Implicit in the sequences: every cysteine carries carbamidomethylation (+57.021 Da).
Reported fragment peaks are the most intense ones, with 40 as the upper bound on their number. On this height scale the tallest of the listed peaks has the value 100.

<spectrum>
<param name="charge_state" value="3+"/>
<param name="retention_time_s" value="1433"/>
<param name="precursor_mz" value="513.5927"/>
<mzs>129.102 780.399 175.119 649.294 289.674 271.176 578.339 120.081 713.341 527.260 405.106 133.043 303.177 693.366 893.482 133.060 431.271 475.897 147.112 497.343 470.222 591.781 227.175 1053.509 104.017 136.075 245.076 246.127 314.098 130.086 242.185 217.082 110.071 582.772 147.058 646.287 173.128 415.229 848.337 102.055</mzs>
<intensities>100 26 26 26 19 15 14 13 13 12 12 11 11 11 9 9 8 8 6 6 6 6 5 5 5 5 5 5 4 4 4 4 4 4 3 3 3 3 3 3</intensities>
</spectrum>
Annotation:
ion	m/z
y6	780.399
y1	175.119
y10++	649.294
y4++	289.674
y4	578.339
immonium F	120.081
y11++	713.341
y8++	527.260
int DEC	405.106
immonium C(cam)	133.043
y2	303.177
y5	693.366
y7	893.482
y3	431.271
y11+++	475.897
y9++	591.781
y8	1053.509
int DE	245.076
b2	242.185
int DE-CO	217.082
y9-H2O++	582.772
b5	646.287
immonium E	102.055
Proposed peptide: LKDECLSDFKQR
How sure: very high
Modifications: only the fixed ones; Elemental formula: C65H107N19O22S; Explained intensity: 57%; Protein: Dynein regulatory complex subunit 7 (DRC7, Q8IY82); Location: 772-783; Precursor neutral mass: 1537.756 Da; Stretches of unproven order: none

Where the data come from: The sample is from Homo sapiens. Experimental condition: material: ejaculated spermatozoa. The digesting enzyme was trypsin. The experiment used HCD for fragmentation.